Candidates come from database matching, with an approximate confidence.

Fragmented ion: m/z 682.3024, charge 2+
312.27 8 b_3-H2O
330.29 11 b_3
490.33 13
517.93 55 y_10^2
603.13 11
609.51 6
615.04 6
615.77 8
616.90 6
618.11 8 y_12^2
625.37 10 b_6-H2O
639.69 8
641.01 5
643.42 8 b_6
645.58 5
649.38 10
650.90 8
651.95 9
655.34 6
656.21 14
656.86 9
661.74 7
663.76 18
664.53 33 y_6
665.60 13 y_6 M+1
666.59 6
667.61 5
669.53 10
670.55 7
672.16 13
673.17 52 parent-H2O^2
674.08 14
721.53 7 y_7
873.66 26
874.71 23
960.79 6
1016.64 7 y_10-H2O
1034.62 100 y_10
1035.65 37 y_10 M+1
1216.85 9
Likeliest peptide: [+42.0106]-SSIPSEGDAESSR
Match confidence: good, 90%
Modified residues: acetylation on the N-terminus | Molecular formula: C53H86N16O26 | Calculated monoisotopic mass: 1362.5899 Da | Cleavages seen: 4 of 12 | Neutral mass: 1362.590 Da | Order taken from the database: S2-I3, P4-E6, D8-R13

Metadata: The sample derives from Selaginella moellendorffii. The sample: run type: fraction series; material: green tissue; extract: native protein extract, size exclusion chromatography; fraction: SEC fraction 05. Peptides were produced with trypsin as the protease. Measurements were performed with Orbitrap Fusion Lumos as the instrument. Low-resolution MS/MS; allow 0.5 m/z on fragment masses.